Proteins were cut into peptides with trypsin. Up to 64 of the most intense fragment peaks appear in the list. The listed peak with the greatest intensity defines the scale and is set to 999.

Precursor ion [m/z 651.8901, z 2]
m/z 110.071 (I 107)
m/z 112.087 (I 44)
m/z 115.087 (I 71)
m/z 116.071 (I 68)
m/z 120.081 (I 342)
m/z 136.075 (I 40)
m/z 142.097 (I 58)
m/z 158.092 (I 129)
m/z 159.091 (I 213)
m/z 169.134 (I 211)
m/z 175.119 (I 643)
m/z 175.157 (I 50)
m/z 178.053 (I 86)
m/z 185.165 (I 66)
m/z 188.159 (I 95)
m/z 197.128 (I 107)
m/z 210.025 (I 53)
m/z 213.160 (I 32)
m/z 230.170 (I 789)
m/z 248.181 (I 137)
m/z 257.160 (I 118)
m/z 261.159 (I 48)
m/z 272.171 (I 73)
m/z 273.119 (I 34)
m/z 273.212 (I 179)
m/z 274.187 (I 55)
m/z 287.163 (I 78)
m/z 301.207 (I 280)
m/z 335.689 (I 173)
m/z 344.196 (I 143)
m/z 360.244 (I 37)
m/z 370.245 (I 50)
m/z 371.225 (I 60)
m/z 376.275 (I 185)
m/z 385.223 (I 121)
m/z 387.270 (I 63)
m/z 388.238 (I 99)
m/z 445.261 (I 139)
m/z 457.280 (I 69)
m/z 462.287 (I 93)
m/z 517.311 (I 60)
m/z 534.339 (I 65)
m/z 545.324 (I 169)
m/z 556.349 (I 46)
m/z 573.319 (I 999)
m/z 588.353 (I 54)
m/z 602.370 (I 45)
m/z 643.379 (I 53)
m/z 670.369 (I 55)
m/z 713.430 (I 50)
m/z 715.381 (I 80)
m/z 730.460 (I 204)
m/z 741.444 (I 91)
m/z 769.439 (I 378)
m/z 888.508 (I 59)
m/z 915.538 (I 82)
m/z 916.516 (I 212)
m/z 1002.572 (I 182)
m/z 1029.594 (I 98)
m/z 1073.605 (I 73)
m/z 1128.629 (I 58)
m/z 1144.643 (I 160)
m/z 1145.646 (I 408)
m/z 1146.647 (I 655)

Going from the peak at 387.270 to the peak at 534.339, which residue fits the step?
It works out to 147.069, which fits phenylalanine (F) (residue mass 147.068).

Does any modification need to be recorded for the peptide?
Yes, record a TMT 6/10/11-plex tag on the N-terminus.

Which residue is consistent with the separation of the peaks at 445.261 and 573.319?
The peaks are 128.058 apart, matching glutamine (Q) with residue mass 128.059.

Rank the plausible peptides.
(+229.16)-ASGQPVFLVR (secure, 99%)

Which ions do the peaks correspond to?
R-NH3 immonium at 112.087 | F immonium at 120.081 | y1-NH3 at 158.092 | internal PV-CO at 169.134 | y1 at 175.119 | internal LV-CO at 185.165 | internal PV at 197.128 | internal LV at 213.160 | whole tag at 230.170 | y2-NH3 at 257.160 | internal FL at 261.159 | internal SGQ at 273.119 | a1 at 273.212 | y2 at 274.187 | b1 at 301.207 | internal PVF at 344.196 | a2 at 360.244 | y3-NH3 at 370.245 | y3 at 387.270 | b2 at 388.238 | b3 at 445.261 | internal PVFL at 457.280 | y4-NH3 at 517.311 | y4 at 534.339 | a4 at 545.324 | internal PVFLV at 556.349 | b4 at 573.319 | prec-NH3^2 at 643.379 | b5 at 670.369 | y6-NH3 at 713.430 | y6 at 730.460 | a6 at 741.444 | b6 at 769.439 | a7 at 888.508 | y8 at 915.538 | b7 at 916.516 | y9 at 1002.572 | b8 at 1029.594

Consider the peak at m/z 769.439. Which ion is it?
Ion: b6. m/z: 769.439. Corresponds to the first 6 residues (ASGQPV), charge 1+.

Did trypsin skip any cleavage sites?
Missed cleavages: none.

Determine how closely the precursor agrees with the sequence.
The calculated m/z equals 651.8902; accordingly, the error equals -0.2 ppm.

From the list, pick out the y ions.
y1, y2, y3, y4, y6, y8 and y9.